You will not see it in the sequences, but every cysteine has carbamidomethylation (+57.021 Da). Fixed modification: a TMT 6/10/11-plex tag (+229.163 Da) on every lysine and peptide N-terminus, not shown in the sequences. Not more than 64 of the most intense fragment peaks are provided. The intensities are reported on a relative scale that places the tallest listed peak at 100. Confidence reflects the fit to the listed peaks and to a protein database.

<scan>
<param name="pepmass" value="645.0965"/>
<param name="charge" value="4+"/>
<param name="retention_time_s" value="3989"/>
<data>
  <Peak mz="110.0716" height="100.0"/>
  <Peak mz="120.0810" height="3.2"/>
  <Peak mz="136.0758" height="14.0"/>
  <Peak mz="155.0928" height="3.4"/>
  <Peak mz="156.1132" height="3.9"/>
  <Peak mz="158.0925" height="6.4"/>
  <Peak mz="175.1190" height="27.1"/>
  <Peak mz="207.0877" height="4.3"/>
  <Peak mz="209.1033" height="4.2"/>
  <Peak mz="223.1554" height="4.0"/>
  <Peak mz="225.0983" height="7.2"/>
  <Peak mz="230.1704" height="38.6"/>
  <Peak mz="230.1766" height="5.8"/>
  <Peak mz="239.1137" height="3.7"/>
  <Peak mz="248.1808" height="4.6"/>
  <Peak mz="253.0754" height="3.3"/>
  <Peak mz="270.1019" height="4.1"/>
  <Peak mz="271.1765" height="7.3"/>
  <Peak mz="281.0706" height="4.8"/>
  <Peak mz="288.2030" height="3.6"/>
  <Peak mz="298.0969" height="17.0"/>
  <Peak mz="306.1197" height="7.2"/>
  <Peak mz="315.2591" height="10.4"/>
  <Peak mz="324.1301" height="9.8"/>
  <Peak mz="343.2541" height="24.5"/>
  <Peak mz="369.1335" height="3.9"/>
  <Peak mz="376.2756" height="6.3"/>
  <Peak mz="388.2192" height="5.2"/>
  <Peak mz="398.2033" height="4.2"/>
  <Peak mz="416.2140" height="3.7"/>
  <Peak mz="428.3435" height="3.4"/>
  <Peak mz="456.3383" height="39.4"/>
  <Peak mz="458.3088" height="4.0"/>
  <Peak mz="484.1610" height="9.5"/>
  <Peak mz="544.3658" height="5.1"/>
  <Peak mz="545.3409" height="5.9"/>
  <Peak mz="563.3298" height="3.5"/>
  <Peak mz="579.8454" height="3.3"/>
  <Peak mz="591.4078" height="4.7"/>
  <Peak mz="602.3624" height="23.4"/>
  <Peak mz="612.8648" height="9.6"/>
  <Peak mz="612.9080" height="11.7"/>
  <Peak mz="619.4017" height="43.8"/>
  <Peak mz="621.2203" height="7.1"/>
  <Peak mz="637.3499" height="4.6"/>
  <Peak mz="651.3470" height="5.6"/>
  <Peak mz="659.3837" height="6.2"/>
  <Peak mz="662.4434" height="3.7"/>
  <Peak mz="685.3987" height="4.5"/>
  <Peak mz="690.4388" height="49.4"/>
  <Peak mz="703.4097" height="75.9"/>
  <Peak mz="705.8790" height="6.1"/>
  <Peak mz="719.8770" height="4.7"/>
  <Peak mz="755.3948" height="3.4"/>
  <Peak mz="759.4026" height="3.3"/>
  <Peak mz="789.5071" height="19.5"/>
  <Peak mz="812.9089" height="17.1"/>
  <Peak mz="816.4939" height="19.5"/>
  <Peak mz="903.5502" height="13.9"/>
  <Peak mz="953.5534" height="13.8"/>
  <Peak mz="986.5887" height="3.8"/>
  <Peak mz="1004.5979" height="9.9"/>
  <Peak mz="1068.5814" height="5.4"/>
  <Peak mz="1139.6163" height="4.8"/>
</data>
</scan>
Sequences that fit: {"LLYAVNTHCHADHITGSGLLR": "99%"}
Mods: only the fixed ones
Molecular formula: C110[13C]4H182N33[15N]O32S
Monoisotopic mass: 2576.3485 Da
Error: +3.3 ppm
Backbone bonds with an ion: 18 of 20
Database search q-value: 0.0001
Organism: Homo sapiens
Residues whose order the peaks leave open: H8-C9, G18-L19
Labelled peaks:
| m/z | ion |
|---|---|
| 110.07 | immonium H |
| 703.41 | y7 |
| 690.44 | b4 |
| 619.40 | b3 |
| 456.34 | b2 |
| 230.17 | tag ion |
| 175.12 | y1 |
| 343.25 | b1 |
| 602.36 | y6 |
| 816.49 | y8 |
| 789.51 | b5 |
| 812.91 | b12^2 |
| 298.10 | int HC |
| 136.08 | immonium Y |
| 903.55 | b6 |
| 953.55 | y9 |
| 315.26 | a1 |
| 1004.60 | b7 |
| 324.13 | int HAD |
| 484.16 | int CHAD |
| 271.18 | y2-NH3 |
| 158.09 | y1-NH3 |
| 545.34 | y5 |
| 651.35 | b9^2 |
| 1068.58 | y10 |
| 1139.62 | y11 |
| 591.41 | a3 |
| 719.88 | b10^2 |
| 685.40 | y7-H2O |
| 209.10 | int HA |
| 270.10 | int HC-CO |
| 458.31 | y4 |
| 369.13 | int CHA |
| 986.59 | b7-H2O |
| 662.44 | a4 |
| 239.11 | int TH |
| 288.20 | y2 |
| 428.34 | a2 |
| 755.39 | b11^2 |

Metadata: Taxonomy: Homo sapiens. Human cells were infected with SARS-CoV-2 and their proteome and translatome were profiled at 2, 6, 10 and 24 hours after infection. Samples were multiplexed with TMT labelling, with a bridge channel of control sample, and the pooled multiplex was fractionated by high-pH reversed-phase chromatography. Recorded for this sample: run type: fraction series; material: cells; fraction: 8. Protein digestion was performed with trypsin. Setup: Q Exactive HF, HCD.